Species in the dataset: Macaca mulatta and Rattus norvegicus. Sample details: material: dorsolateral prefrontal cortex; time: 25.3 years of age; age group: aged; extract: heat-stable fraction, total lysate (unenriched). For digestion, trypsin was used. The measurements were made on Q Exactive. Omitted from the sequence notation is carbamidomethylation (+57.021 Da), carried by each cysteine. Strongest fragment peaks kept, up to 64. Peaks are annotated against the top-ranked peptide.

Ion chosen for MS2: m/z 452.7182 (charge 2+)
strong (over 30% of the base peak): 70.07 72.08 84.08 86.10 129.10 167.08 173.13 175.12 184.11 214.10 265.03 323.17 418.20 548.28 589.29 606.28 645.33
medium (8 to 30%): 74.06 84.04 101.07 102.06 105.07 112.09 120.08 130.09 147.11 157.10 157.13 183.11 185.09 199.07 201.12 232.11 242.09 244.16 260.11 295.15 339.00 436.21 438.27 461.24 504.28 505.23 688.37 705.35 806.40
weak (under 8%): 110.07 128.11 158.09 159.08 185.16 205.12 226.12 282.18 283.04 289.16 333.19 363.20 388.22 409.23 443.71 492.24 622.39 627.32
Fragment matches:
| m/z | ion |
|---|---|
| 175.12 | y1 +R |
| 333.19 | y3 +AS |
| 461.24 | y5 +GA |
| 548.28 | y6 +S |
| 645.33 | y7 +P |
| 323.17 | y7^2 |
| 260.11 | b2 +QM |
| 158.09 | y1-NH3 |
| 627.32 | y7-H2O |
| 242.09 | b2-H2O |
| 101.07 | a1 |
| 232.11 | a2 |
| 443.71 | parent-H2O^2 |
| 70.07 | P immonium |
| 84.04 | Q-NH3 immonium |
| 112.09 | R-NH3 immonium |
Rank 1: QMPSGAASR 0.99
Chemical formula: C35H61N13O13S
Monoisotopic mass: 903.4233 Da
Error: -1.5 ppm
Intensity explained: 31%
Backbone bonds with an ion: 5 of 8
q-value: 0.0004
Precursor neutral mass: 903.422 Da
Likely interfering peptide: VTVTSEGGR, charge 2, m/z 453.24; its peaks: b2 201.12, y3 289.16, y5 505.23, y6 606.28, y7 705.35, y8 806.40